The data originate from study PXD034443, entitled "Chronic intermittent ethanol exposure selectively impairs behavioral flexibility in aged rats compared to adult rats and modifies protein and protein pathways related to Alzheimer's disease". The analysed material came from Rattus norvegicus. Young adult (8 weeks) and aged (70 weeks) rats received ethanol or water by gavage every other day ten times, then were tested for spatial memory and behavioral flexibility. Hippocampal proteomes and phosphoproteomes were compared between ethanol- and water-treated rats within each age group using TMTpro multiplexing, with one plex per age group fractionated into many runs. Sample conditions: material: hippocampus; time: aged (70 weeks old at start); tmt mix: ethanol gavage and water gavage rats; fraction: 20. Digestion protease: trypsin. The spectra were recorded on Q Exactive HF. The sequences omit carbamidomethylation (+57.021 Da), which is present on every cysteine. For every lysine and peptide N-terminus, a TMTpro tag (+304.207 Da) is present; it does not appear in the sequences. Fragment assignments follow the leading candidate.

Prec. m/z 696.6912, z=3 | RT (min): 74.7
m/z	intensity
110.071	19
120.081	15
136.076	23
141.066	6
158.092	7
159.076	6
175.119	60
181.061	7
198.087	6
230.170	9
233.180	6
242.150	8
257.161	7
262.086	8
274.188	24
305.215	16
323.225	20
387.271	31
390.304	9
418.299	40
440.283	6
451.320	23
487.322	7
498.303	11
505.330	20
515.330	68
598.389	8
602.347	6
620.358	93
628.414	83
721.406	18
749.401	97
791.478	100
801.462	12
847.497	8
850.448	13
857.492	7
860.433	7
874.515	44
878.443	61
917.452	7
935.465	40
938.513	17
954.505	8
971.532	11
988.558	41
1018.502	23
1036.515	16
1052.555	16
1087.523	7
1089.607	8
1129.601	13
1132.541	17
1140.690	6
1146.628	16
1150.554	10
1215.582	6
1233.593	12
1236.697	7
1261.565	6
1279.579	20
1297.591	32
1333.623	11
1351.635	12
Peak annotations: 136.076 (imm Y), 141.066 (int. GT-H2O), 158.092 (y1-NH3), 159.076 (int. GT), 175.119 (y1), 242.150 (int. LQ), 257.161 (y2-NH3), 262.086 (int. NM(+15.99)), 274.188 (y2), 305.215 (tag ion), 387.271 (y3), 390.304 (a1), 418.299 (b1), 487.322 (b2-H2O), 498.303 (y4-NH3), 505.330 (b2), 515.330 (y4), 602.347 (b3-H2O), 620.358 (b3), 628.414 (y5), 721.406 (a4), 749.401 (b4), 791.478 (y6), 850.448 (a5), 860.433 (b5-H2O), 874.515 (y7-CH4SO), 878.443 (b5), 917.452 (b6-H2O), 935.465 (b6), 938.513 (y7), 988.558 (y8-CH4SO), 1018.502 (b7-H2O), 1036.515 (b7), 1052.555 (y8), 1089.607 (y9-CH4SO), 1132.541 (b8-H2O), 1146.628 (y10-CH4SO), 1150.554 (b8), 1233.593 (b9-CH4SO), 1279.579 (b9-H2O), 1297.591 (b9)
Candidate sequences:
#1 LSDEEGTNM(+15.99)YLQLVR: confident, 99%
Modified residues: oxidation on M9 | Elemental formula: C83[13C]7H147N21[15N]2O31S | Calculated mass: 2087.0530 Da | Precursor error: -0.6 ppm | Bonds covered: 14 of 14 | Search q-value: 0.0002 | Protein's organism: Rattus norvegicus | Neutral mass: 2087.052 Da | Stretches of unproven order: none